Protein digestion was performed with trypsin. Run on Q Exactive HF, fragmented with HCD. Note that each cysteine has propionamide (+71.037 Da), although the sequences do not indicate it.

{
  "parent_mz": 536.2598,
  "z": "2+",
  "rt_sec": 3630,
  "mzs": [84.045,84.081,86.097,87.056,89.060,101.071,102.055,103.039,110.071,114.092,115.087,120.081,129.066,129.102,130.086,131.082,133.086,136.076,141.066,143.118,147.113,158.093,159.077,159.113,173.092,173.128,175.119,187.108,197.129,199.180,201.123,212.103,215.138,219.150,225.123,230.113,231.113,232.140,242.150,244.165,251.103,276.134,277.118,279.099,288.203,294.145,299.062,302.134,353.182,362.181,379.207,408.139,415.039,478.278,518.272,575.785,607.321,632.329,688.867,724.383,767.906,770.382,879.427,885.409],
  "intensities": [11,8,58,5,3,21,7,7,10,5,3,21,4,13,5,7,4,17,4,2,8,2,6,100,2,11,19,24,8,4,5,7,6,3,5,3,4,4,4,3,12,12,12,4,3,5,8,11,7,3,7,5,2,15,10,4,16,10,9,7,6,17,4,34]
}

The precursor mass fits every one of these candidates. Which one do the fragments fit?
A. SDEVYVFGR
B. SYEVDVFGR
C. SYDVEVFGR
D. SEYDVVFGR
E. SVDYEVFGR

E fits best.

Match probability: 0.99
Marked peaks: a2 (159.113), y7 (885.409), b2 (187.108), Imm-F (120.081), y1 (175.119), y6 (770.382), Imm-Y (136.076), y5 (607.321), y4 (478.278), DY-CO internal (251.103), Imm-E-H2O (84.045), b3 (302.134), y3 (379.207), Imm-E (102.055), DYE internal (408.139), DY internal (279.099), y2 (232.140), y3-NH3 (362.181), y1-NH3 (158.093)